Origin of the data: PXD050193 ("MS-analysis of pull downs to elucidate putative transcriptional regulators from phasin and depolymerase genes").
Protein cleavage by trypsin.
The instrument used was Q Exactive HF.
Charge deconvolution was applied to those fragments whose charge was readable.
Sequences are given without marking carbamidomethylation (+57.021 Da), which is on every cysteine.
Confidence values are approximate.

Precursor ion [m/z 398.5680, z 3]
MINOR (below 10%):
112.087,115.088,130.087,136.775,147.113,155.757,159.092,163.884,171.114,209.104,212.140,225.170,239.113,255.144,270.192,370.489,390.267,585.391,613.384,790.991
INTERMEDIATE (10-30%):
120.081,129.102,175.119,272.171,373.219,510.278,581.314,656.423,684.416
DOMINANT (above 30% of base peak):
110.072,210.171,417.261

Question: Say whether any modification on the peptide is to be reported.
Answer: No, nothing to report.

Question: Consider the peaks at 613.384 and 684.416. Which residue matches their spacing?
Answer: The separation is 71.032, consistent with alanine (A) at residue mass 71.037.

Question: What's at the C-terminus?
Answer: Arginine, R.

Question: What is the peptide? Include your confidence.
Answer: RLFPVAHTPR, probability 99%

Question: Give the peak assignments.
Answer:
110.072: H immonium
112.087: R-NH3 immonium
120.081: F immonium
171.114: internal VA
175.119: y1+
209.104: internal AH
239.113: internal HT
255.144: y2-NH3+
270.192: b2+
272.171: y2+
373.219: y3+
417.261: b3+
510.278: y4+
581.314: y5+
585.391: a5+
613.384: b5+
656.423: a6+
684.416: b6+